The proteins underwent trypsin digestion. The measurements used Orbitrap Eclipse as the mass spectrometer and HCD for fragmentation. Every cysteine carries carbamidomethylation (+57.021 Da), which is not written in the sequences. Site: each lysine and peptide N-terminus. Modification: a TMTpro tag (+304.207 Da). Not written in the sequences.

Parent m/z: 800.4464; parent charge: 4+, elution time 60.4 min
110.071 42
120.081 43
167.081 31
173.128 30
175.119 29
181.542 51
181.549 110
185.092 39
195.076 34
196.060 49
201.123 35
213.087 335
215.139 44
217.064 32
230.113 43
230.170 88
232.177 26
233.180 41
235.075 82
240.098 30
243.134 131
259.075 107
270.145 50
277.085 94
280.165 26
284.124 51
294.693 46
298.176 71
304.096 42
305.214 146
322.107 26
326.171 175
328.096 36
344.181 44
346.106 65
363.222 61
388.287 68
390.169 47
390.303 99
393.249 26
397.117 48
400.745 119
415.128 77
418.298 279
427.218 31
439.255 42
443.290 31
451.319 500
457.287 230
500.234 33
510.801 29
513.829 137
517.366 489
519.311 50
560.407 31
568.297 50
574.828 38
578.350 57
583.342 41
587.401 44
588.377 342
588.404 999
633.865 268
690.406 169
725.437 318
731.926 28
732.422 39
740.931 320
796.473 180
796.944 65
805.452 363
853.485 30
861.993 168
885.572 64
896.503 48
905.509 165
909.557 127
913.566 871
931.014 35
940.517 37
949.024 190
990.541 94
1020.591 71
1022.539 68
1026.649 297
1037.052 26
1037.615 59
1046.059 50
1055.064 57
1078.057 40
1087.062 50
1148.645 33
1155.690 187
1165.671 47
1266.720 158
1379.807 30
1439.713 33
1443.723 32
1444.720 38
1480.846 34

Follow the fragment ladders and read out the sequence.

Precursor (4+) at m/z 800.4464: neutral mass 3197.756 Da.

We read the y series from the C-terminus, starting from water plus a proton (19.018):
y1 451.319: +432.301 = K(+304.21)
y2 588.377: +137.058 = H
y3 725.437: +137.060 = H
y4 796.473: +71.036 = A
y5 909.557: +113.084 = L/I
y6 1037.615: +128.058 = Q
y7 1165.671: +128.056 = Q
y8 1266.720: +101.049 = T
y9 1379.807: +113.087 = L/I
y10 1480.846: +101.039 = T
Remainder from the last y ion to MH+: 1717.92 = a stretch of undetermined residues

b ladder as read from the N-terminus, with a proton (1.007) as the base:
b1 418.298: +417.291 = L/I with the terminal +304.21
b2 517.366: +99.068 = V
b3 588.404: +71.038 = A
b? 913.566: +325.162 = a stretch of undetermined residues
b? 1026.649: +113.083 = L/I
b? 1155.690: +129.041 = E

Joining the ladders at b 1155.690 and y 1480.846: 563.24 = a stretch of undetermined residues

The steps fix LVA[325.162 Da]LE[563.24 Da]TLTQQLAHHK, where a mass stands for residues that they leave open. Leu and Ile weigh the same, so both are written L.

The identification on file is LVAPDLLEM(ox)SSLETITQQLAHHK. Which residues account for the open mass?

PDL weighs 325.164, for the gap of 325.162.
M(ox)SSLE weighs 563.226, for the gap of 563.24.
The whole peptide comes to 3197.762 Da, against 3197.756 measured.

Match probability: 99%
Explained peaks: 110.071 = imm(H) | 173.128 = internal SL-CO | 185.092 = internal PD-CO | 201.123 = internal SL | 213.087 = internal PD | 215.139 = internal TI | 217.064 = internal M(ox)S-H2O | 230.113 = internal TQ | 235.075 = internal M(ox)S | 243.134 = internal LE | 259.075 = internal EM(ox)-H2O | 277.085 = internal EM(ox) | 284.124 = internal APD | 294.693 = y2(2+) | 304.096 = internal M(ox)SS-H2O | 305.214 = cleaved tag | 322.107 = internal M(ox)SS | 326.171 = internal PDL | 344.181 = internal LET | 363.222 = y3(2+) | 390.169 = internal LEM(ox) | 390.303 = a1 | 418.298 = b1 | 439.255 = internal PDLL | 451.319 = y1 | 510.801 = y6-NH3(2+) | 517.366 = b2 | 519.311 = y6(2+) | 560.407 = a3 | 568.297 = internal PDLLE | 574.828 = y7-NH3(2+) | 583.342 = y7(2+) | 588.377 = y2 | 588.404 = b3 | 633.865 = y8(2+) | 690.406 = y9(2+) | 725.437 = y3 | 731.926 = y10-H2O(2+) | 732.422 = y10-NH3(2+) | 740.931 = y10(2+) | 796.473 = y4 | 796.944 = y11-NH3(2+) | 805.452 = y11(2+) | 853.485 = y12-NH3(2+) | 861.993 = y12(2+) | 885.572 = a6 | 896.503 = y13-H2O(2+) | 905.509 = y13(2+) | 909.557 = y5 | 913.566 = b6 | 940.517 = y14-NH3(2+) | 949.024 = y14(2+) | 990.541 = y15-CH4SO(2+) | 1020.591 = y6-NH3 | 1022.539 = y15(2+) | 1026.649 = b7 | 1037.615 = y6 | 1055.064 = y16-CH4SO(2+) | 1078.057 = y16-H2O(2+) | 1087.062 = y16(2+) | 1148.645 = y7-NH3 | 1155.690 = b8 | 1165.671 = y7 | 1266.720 = y8 | 1379.807 = y9 | 1480.846 = y10